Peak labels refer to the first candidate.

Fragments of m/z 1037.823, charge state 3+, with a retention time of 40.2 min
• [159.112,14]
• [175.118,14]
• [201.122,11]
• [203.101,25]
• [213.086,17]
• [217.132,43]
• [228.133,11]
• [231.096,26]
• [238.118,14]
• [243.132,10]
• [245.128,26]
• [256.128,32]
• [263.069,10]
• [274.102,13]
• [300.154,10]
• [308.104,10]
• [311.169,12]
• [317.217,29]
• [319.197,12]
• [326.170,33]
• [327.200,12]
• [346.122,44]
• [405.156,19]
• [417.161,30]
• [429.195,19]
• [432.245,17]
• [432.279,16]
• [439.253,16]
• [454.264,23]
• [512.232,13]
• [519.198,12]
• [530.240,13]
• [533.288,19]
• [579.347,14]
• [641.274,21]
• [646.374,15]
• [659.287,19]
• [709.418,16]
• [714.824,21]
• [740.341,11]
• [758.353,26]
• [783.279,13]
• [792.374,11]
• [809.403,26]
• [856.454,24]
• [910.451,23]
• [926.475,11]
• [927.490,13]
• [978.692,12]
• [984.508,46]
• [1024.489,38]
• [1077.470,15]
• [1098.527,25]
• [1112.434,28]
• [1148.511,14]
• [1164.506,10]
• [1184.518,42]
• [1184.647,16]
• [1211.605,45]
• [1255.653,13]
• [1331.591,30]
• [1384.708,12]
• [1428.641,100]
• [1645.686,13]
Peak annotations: y3^2+ at 159.11, a2 at 203.10, b2-H2O at 213.09, PF-CO internal at 217.13, b2 at 231.10, LE internal at 243.13, PF internal at 245.13, TDG internal at 274.10, DAL internal at 300.15, FC[+57.0215] internal at 308.10, y3 at 317.22, PDI internal at 326.17, b3 at 346.12, C[+57.0215]PF internal at 405.16, b4 at 417.16, EDAL internal at 429.20, y4 at 432.25, PDII internal at 439.25, EVKP internal at 454.26, b5-H2O at 512.23, PFC[+57.0215]N internal at 519.20, b5 at 530.24, y5 at 533.29, b6-H2O at 641.27, y6 at 646.37, b6 at 659.29, y12^2+ at 714.82, b7-H2O at 740.34, b7 at 758.35, PFC[+57.0215]NTM[+31.9898] internal at 783.28, y7-NH3 at 792.37, y7 at 809.40, y8 at 910.45, y9 at 1024.49, b10 at 1098.53, y10 at 1184.52, b11 at 1211.61, y11 at 1331.59, y12 at 1428.64, y14 at 1645.69
Peptide candidates:
1. TEDALEVKPDIIAAGC[+57.0215]PFC[+57.0215]NTM[+31.9898]LTDGIK (90%)
Modified residues: carbamidomethylation on C16, carbamidomethylation on C19 and dioxidation on M22; Chemical formula: C132H215N33O47S3; Calculated monoisotopic mass: 3110.4610 Da; Matched intensity: 71%; Bond coverage: 19 of 27; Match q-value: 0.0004; Residues the ladder does not order: T1-E2, K8-D10, I12-A14, G15-C16, G26-K28

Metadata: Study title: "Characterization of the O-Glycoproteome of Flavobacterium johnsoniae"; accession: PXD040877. The specimen is from Flavobacterium johnsoniae UW101. Sample conditions: strain: UW101; material: soluble fraction; extract: SDS-PAGE gel bands, trypsin digest. Enzyme used for proteolysis: trypsin. The instrument in this experiment was Orbitrap Fusion Lumos.